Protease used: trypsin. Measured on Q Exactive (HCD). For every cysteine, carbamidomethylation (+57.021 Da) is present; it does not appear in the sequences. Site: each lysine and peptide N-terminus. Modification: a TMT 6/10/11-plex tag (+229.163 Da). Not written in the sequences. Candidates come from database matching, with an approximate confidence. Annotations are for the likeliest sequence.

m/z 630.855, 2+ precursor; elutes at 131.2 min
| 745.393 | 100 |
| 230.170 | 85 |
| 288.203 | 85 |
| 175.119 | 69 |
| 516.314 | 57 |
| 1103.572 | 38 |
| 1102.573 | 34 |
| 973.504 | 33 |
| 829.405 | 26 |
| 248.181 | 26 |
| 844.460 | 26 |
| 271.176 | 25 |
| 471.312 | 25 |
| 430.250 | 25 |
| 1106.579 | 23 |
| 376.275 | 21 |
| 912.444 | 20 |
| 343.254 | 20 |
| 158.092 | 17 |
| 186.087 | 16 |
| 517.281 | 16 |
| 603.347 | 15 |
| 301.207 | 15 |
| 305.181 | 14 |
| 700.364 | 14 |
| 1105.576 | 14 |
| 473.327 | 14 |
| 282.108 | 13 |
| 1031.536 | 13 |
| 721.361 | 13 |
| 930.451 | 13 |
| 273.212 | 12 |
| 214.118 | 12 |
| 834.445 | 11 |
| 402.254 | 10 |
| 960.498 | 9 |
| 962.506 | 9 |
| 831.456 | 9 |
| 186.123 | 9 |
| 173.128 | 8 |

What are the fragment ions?
y1 +R	175.119
y2 +L	288.203
y4 +VE	516.314
y7 +SID	831.456
y8 +E	960.498
b1 +A	301.207
b2 +E	430.250
b3 +S	517.281
b5 +ID	745.393
b6 +V	844.460
b7 +E	973.504
y1-NH3	158.092
y2-NH3	271.176
a1	273.212
a2	402.254
cleaved tag	230.170

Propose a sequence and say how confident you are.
{"AESIDVELR": "99%"}

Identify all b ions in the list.
b1, b2, b3, b5, b6 and b7.

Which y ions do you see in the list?
y1, y2, y4, y7 and y8.